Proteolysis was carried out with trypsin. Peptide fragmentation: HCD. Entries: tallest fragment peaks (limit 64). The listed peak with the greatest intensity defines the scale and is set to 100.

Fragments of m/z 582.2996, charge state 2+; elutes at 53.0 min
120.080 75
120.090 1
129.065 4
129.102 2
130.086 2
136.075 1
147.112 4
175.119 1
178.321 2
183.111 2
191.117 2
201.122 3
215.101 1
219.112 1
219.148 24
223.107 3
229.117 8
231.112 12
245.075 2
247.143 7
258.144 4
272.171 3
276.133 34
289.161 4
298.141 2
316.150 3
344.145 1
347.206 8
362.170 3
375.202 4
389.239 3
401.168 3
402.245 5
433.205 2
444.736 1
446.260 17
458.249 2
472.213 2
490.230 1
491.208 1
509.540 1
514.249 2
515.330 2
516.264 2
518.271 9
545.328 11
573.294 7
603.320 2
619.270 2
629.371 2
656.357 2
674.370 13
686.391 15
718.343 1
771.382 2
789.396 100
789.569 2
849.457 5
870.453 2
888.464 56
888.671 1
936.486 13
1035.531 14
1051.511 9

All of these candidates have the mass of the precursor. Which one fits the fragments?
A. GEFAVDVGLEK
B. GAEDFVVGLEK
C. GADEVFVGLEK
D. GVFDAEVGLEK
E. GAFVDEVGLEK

GAFVDEVGLEK, labeled E. Series b and y, matched ions: 7 for A, 10 for B, 11 for C, 9 for D and 15 for E.

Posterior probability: 0.99
Interpreted peaks: 120.080 imm F, 129.065 b2, 129.102 y1-18, 130.086 y1-17, 147.112 y1, 191.117 int. AF-28, 215.101 int. VD, 219.112 int. AF, 219.148 int. FV-28, 245.075 int. DE, 247.143 int. FV, 258.144 y2-18, 276.133 b3, 344.145 int. VDE, 347.206 a4, 362.170 int. FVD, 375.202 b4, 389.239 y3, 401.168 int. DEVG, 433.205 int. AFVD, 444.736 y8^2, 446.260 y4, 472.213 b5-18, 490.230 b5, 518.271 y9^2, 545.328 y5, 573.294 precursor-18^2, 619.270 b6, 656.357 y6-18, 674.370 y6, 718.343 b7, 771.382 y7-18, 789.396 y7, 870.453 y8-18, 1035.531 y9
Probably mixed in: IDSYGNLLGGR, charge 2, m/z 582.80; its peaks: 175.119 y1, 229.117 b2, 289.161 y3, 316.150 b3, 402.245 y4, 515.330 y5, 629.371 y6, 686.391 y7, 849.457 y8, 936.486 y9, 1051.511 y10